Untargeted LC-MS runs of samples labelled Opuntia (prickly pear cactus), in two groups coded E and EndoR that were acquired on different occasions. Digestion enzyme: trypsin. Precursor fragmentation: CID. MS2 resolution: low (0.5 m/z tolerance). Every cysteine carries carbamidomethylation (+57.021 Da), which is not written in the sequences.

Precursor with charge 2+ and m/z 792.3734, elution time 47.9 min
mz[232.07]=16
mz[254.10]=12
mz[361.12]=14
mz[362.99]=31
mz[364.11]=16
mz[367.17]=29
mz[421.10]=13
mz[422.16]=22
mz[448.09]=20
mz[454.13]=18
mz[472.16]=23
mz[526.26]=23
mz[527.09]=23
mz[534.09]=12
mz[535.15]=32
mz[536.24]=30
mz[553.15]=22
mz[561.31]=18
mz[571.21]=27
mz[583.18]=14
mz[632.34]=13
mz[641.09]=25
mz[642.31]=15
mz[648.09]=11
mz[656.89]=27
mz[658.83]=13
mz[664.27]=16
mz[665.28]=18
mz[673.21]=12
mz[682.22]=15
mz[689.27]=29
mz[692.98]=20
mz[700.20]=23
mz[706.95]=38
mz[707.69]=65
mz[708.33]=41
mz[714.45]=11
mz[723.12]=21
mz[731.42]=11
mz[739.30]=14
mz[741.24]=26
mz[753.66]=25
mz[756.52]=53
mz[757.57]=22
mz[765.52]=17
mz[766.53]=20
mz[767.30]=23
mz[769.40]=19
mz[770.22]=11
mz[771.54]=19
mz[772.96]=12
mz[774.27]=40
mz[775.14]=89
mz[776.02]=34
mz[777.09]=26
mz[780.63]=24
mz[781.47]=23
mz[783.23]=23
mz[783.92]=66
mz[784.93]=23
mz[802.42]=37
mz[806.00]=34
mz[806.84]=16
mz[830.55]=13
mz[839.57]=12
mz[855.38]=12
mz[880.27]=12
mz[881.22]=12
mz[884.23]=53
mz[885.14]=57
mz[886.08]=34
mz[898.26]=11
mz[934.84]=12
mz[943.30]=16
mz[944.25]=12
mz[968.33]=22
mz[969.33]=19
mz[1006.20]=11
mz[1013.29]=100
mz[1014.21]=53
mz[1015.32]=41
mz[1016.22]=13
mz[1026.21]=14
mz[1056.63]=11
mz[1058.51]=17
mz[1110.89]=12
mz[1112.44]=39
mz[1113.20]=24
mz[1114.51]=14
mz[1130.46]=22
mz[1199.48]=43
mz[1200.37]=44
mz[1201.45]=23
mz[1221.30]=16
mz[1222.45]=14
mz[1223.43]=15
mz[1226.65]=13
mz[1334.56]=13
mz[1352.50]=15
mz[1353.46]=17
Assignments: y2 +GR at 232.07; y3 +M at 362.99; y4 +Y at 526.26; y5 +D at 641.09; y6 +Q at 769.40; y7 +D at 884.23; y8 +E at 1013.29; y9 +V at 1112.44; y10 +S at 1199.48; y11(2+) +L at 656.89; y12(2+) +T at 707.69; b5 at 472.16; b6 +V at 571.21; b7 +E at 700.20; b9 +DQ at 943.30; b10 +D at 1058.51; b11 +Y at 1221.30; b12 +M at 1352.50; b3-18 at 254.10; b4-18 at 367.17; b5-18 at 454.13; b6-18 at 553.15; b7-18 at 682.22; b12-18 at 1334.56; precursor-18(2+) at 783.23; y6 13C at 770.22; y8 13C at 1014.21; b11 13C at 1222.45
Leading candidate: AVTLSVEDQDYMGR (0.99)
Precursor mass error: +1.6 ppm; Matched intensity: 33%; Order not shown by the fragments: A1-V2, G13-R14